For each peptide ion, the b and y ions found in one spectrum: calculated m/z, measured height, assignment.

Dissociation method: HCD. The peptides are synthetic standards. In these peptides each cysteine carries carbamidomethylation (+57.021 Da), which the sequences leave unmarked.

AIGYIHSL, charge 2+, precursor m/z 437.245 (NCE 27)
110.071 ... 23 = immonium H
132.102 ... 29 = y1
185.128 ... 29 = b2
219.134 ... 4 = y2
242.150 ... 5 = b3
356.193 ... 41 = y3
469.277 ... 13 = y4
632.340 ... 9 = y5
689.362 ... 100 = y6
742.388 ... 8 = b7

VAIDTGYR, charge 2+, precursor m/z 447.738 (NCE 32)
171.113 ... 48 = b2
175.119 ... 9 = y1
284.197 ... 2 = b3
338.182 ... 2 = y2
362.685 ... 2 = y6++
395.204 ... 10 = y3
496.251 ... 91 = y4
611.278 ... 98 = y5
724.362 ... 100 = y6
795.400 ... 64 = y7

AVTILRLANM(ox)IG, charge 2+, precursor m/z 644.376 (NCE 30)
171.113 ... 91 = b2
189.123 ... 59 = y2
272.160 ... 44 = b3
336.159 ... 31 = y3
385.245 ... 16 = b4
450.202 ... 18 = y4
476.801 ... 25 = b9++
550.318 ... 79 = b10++
654.430 ... 50 = b6
767.514 ... 35 = b7
790.424 ... 37 = y7
838.551 ... 100 = b8
903.508 ... 67 = y8
952.594 ... 69 = b9
1016.592 ... 31 = y9
1099.629 ... 69 = b10
1117.640 ... 58 = y10

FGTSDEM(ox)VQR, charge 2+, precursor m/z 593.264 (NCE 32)
175.119 ... 63 = y1
205.097 ... 73 = b2
303.178 ... 41 = y2
306.145 ... 19 = b3
402.246 ... 30 = y3
440.695 ... 12 = y7++
491.219 ... 13 = y8++
508.204 ... 5 = b5
519.730 ... 4 = y9++
549.281 ... 33 = y4
678.324 ... 57 = y5
784.282 ... 4 = b7
793.351 ... 77 = y6
880.383 ... 100 = y7
981.431 ... 38 = y8
1038.452 ... 59 = y9

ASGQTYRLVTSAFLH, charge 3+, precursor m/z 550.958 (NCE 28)
156.077 ... 81 = y1
159.076 ... 43 = b2
269.161 ... 21 = y2
287.653 ... 2 = y5++
338.177 ... 9 = y6++
344.156 ... 6 = b4
382.688 ... 12 = b7++
387.711 ... 1 = y7++
416.229 ... 11 = y3
439.230 ... 15 = b8++
445.204 ... 3 = b5
487.266 ... 11 = y4
488.764 ... 5 = b9++
522.303 ... 7 = y9++
539.288 ... 8 = b10++
574.298 ... 20 = y5
603.835 ... 24 = y10++
654.359 ... 59 = y11++
675.346 ... 53 = y6
718.388 ... 15 = y12++
746.899 ... 100 = y13++
764.369 ... 4 = b7
774.414 ... 4 = y7
790.415 ... 43 = y14++
877.453 ... 11 = b8
887.499 ... 2 = y8
976.521 ... 4 = b9
1077.569 ... 2 = b10

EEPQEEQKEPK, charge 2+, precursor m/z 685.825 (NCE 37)
147.113 ... 8 = y1
244.166 ... 74 = y2
259.092 ... 13 = b2
484.204 ... 7 = b4
501.303 ... 4 = y4
508.256 ... 3 = y8++
556.783 ... 100 = y9++
613.246 ... 3 = b5
629.362 ... 4 = y5
758.404 ... 12 = y6
887.447 ... 28 = y7
1015.505 ... 8 = y8
1112.558 ... 26 = y9
1127.485 ... 4 = b9

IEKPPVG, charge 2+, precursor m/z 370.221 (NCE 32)
175.108 ... 1 = y2
234.644 ... 1 = b4++
243.134 ... 3 = b2
272.160 ... 12 = y3
369.213 ... 100 = y4
468.282 ... 3 = b4
497.308 ... 12 = y5
626.351 ... 10 = y6

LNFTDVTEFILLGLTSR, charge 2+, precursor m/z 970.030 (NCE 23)
228.134 ... 25 = b2
363.199 ... 21 = y3
375.203 ... 7 = b3
476.283 ... 18 = y4
533.304 ... 100 = y5
591.277 ... 7 = b5
625.361 ... 25 = y11++
646.388 ... 50 = y6
690.346 ... 25 = b6
759.472 ... 54 = y7
856.467 ... 18 = y15++
872.556 ... 32 = y8
913.488 ... 7 = y16++
1019.625 ... 54 = y9
1067.504 ... 7 = b9
1148.667 ... 32 = y10
1180.589 ... 29 = b10
1249.715 ... 96 = y11
1293.672 ... 25 = b11
1348.783 ... 29 = y12
1406.757 ... 29 = b12
1463.810 ... 32 = y13
1564.858 ... 25 = y14
1576.862 ... 4 = b14
1711.927 ... 7 = y15